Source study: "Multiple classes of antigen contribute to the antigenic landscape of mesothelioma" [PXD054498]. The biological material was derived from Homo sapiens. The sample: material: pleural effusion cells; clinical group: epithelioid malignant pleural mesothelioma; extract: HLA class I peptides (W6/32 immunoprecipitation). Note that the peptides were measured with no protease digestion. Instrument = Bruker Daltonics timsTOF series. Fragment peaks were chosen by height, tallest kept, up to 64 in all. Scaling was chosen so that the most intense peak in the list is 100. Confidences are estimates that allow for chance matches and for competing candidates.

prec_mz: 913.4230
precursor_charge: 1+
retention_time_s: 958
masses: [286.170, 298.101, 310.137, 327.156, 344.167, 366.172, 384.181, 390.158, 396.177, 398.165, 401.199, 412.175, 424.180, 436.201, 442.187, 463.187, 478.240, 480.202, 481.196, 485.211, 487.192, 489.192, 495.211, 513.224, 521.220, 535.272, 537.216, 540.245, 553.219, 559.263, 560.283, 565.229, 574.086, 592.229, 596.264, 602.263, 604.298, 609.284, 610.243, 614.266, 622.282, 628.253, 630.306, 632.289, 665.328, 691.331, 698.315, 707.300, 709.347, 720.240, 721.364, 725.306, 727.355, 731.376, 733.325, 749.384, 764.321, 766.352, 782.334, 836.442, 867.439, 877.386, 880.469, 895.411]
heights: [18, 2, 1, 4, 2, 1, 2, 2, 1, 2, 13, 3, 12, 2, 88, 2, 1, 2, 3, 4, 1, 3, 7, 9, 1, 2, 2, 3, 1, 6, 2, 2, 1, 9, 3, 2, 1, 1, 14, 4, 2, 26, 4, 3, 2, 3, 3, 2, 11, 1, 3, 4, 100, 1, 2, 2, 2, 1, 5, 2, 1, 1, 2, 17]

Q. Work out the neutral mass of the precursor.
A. 912.416 Da, which is the difference m/z − 1.00728 multiplied by 1.

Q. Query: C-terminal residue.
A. L/I, that is, leucine or isoleucine.

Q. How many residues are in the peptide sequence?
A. The peptide is 10 residues long.

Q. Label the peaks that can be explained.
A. 286.170: y3 +PGL, 401.199: y4 +D, 559.263: y6 +GT, 630.306: y7 +A, 727.355: y8 +P, 412.175: b5, 513.224: b6 +T, 628.253: b7 +D, 725.306: b8 +P, 782.334: b9 +G, 709.347: y8-H2O, 495.211: b6-H2O, 610.243: b7-H2O, 707.300: b8-H2O, 764.321: b9-H2O, 384.181: a5, 895.411: precursor-H2O, 442.187: internal PAGTD

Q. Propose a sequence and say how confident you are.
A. GEPAGTDPGL, near certain

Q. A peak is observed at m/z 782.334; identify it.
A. At m/z 782.334 the ion is b9, which denotes the first 9 residues (GEPAGTDPG), charge 1+.